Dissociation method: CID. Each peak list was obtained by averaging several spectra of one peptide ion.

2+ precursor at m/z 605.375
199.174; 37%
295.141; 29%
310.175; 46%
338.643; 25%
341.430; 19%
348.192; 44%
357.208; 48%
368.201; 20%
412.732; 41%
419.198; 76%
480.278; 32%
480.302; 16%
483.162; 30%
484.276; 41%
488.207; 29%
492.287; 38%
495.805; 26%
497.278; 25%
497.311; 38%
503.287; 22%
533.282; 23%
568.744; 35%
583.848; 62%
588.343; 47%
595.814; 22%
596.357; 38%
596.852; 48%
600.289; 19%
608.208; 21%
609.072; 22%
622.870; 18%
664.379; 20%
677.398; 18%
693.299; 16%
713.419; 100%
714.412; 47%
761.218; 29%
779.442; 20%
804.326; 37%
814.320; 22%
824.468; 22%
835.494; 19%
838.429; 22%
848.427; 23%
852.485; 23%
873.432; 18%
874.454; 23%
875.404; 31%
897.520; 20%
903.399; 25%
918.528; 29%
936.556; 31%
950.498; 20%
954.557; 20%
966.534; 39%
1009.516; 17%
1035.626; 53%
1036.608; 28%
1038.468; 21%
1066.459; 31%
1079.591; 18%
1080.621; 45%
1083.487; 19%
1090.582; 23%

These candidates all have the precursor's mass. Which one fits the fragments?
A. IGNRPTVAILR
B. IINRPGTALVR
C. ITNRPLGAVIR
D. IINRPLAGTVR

Option D. The counts of b and y ions that match are 1 for A, 6 for B, 1 for C and 8 for D.

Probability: 99%
Identified fragments: y5 = 503.287, y7 = 713.419, y7++ = 357.208, y9++ = 492.287, b4 = 497.311, b8 = 835.494, b9 = 936.556, b10 = 1035.626, y8-NH3 = 852.485, y9-NH3 = 966.534, y10-NH3 = 1079.591, b4-NH3 = 480.302, b9-H2O = 918.528, a2 = 199.174, precursor-H2O++ = 596.357, precursor-NH3++ = 596.852, NRP internal = 368.201, y7 13C = 714.412